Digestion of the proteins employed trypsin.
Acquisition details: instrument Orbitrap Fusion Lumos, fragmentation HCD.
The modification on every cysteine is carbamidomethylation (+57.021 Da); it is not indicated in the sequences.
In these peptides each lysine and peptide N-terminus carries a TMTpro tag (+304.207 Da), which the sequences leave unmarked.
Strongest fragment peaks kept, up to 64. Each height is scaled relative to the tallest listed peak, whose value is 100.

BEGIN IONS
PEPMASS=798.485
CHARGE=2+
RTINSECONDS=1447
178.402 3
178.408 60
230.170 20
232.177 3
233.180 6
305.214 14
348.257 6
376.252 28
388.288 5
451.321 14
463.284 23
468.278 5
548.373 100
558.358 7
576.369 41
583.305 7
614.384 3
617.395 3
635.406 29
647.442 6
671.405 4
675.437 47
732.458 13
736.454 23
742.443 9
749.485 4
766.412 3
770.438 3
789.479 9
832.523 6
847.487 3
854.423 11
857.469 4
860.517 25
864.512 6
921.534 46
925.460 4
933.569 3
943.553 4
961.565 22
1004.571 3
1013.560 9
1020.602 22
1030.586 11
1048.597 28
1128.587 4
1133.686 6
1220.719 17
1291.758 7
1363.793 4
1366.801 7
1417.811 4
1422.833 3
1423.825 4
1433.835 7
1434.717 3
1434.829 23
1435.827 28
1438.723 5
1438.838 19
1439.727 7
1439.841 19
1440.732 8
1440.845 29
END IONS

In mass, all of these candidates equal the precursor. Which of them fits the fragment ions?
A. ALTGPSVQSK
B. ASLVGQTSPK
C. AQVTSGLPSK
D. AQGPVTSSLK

B fits best. Match counts for b and y ions: 3 for A, 17 for B, 5 for C and 3 for D.

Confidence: near certain, 99%
Fragment assignments: 305.214 (intact tag), 348.257 (a1), 376.252 (b1), 451.321 (y1), 463.284 (b2), 548.373 (y2), 558.358 (b3-18), 576.369 (b3), 617.395 (y3-18), 635.406 (y3), 647.442 (a4), 675.437 (b4), 732.458 (b5), 736.454 (y4), 789.479 (p-18^2), 832.523 (a6), 847.487 (y5-17), 860.517 (b6), 864.512 (y5), 921.534 (y6), 933.569 (a7), 943.553 (b7-18), 961.565 (b7), 1020.602 (y7), 1030.586 (b8-18), 1048.597 (b8), 1133.686 (y8), 1220.719 (y9)